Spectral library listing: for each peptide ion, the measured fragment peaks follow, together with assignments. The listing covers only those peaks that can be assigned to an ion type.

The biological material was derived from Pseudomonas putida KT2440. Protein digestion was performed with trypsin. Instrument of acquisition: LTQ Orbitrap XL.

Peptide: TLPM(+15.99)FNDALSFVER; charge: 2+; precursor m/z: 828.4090
721.341 [100] (y12^2+),
245.095 [38] (int PM(+15.99)),
689.342 [34] (y12-CH4SO^2+),
1197.586 [31] (y10),
187.143 [22] (a2),
637.323 [12] (y5),
1050.521 [12] (y9),
821.453 [12] (y7),
750.409 [9] (y6),
175.119 [8] (y1),
936.487 [5] (y8),
120.081 [4] (Imm-F),
1377.683 [2] (y12-CH4SO),
1441.695 [2] (y12),
621.230 [2] (int PM(+15.99)FND)
Estimated confidence: 0.99

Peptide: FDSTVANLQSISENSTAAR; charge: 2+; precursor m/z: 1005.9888
1461.721 [100] (y14),
1163.557 [94] (y11),
1035.505 [83] (y10),
835.387 [83] (y8),
1390.702 [67] (y13),
1276.659 [43] (y12),
948.468 [35] (y9),
175.119 [17] (y1),
619.314 [13] (y6),
748.352 [10] (y7),
997.472 [5] (parent-NH3^2+),
201.123 [4] (int TV),
848.416 [4] (b8),
1146.550 [4] (y11-NH3)
Estimated confidence: 0.99

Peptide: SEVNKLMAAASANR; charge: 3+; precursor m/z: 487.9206
518.268 [100] (y5),
447.229 [88] (y4),
660.343 [76] (y7),
189.086 [75] (a2),
217.081 [72] (b2),
175.119 [59] (y1),
589.303 [50] (y6),
104.053 [50] (Imm-M),
791.381 [32] (y8),
360.199 [8] (y3)
Estimated confidence: 0.99

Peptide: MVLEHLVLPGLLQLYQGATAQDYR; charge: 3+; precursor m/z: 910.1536
881.407 [100] (y8),
935.535 [79] (b8),
1172.533 [60] (y10),
1009.470 [52] (y9),
338.182 [51] (y2),
822.448 [48] (b7),
509.309 [27] (int PGLLQ),
1202.688 [26] (b11),
601.854 [20] (b11^2+),
1285.617 [20] (y11),
723.386 [19] (b6),
753.356 [19] (y6),
652.302 [18] (y5),
242.149 [15] (int LQ),
824.383 [5] (y7),
1315.776 [5] (b12),
545.308 [5] (b10^2+)
Estimated confidence: 0.99